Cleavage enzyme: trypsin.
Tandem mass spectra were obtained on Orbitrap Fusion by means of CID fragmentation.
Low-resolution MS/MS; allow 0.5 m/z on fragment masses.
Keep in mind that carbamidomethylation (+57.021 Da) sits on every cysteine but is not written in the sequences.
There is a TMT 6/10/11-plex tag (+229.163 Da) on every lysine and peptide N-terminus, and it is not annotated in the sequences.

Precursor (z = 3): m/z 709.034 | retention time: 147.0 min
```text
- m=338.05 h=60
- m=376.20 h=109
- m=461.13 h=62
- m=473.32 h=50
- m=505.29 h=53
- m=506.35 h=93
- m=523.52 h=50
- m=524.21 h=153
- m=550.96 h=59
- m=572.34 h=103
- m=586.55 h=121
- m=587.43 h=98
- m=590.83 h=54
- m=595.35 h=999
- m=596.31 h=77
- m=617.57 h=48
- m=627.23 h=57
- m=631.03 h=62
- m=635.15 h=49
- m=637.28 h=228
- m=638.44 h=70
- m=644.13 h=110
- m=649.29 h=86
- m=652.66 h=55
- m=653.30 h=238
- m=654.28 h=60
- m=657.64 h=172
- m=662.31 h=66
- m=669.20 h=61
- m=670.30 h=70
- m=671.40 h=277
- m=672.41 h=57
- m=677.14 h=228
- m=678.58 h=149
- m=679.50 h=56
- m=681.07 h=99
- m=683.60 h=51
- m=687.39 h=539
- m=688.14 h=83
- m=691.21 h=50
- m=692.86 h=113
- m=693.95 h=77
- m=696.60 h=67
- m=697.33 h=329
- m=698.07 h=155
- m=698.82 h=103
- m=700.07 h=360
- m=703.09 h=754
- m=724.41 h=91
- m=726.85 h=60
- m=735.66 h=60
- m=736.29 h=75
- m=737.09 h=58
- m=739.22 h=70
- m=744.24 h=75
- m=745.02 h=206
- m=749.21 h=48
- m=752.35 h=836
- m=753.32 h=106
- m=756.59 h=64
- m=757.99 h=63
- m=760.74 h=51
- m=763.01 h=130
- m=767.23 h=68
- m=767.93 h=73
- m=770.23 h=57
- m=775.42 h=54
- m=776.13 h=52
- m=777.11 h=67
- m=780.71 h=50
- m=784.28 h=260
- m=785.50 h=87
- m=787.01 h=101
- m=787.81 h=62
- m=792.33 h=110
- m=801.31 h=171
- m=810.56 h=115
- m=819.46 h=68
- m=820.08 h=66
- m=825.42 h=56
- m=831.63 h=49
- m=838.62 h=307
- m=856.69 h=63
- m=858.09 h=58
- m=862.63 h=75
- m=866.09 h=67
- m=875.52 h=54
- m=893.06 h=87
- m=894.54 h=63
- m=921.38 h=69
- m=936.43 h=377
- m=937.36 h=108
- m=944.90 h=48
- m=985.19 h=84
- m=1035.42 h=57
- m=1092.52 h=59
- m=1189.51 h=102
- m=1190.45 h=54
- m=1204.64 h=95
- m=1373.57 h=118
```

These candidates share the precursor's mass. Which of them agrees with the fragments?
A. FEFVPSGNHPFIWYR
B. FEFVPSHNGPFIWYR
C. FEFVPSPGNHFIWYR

Candidate C: FEFVPSPGNHFIWYR. Count of matched b and y ions: 19 for A, 19 for B and 23 for C.

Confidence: 0.99
Marked peaks:
338.05,y(2) +YR
524.21,y(3) +W
637.28,y(4) +I
784.28,y(5) +F
921.38,y(6) +H
1035.42,y(7) +N
1092.52,y(8) +G
1189.51,y(9) +P
595.35,y(9) 2+
1373.57,y(11) +PS
687.39,y(11) 2+
810.56,y(13) 2+ +FV
506.35,b(2) +FE
653.30,b(3) +F
752.35,b(4) +V
936.43,b(6) +PS
1204.64,b(9) +PGN
671.40,b(10) 2+ +H
745.02,b(11) 2+ +F
894.54,b(13) 2+ +IW
792.33,b(12)-H2O 2+
724.41,a(4)
801.31,b(12) 2+ or y(13)-H2O 2+
703.09,p-H2O 3+
638.44,y(4) iso1
654.28,b(3) iso1
753.32,b(4) iso1
937.36,b(6) iso1
1190.45,y(9) iso1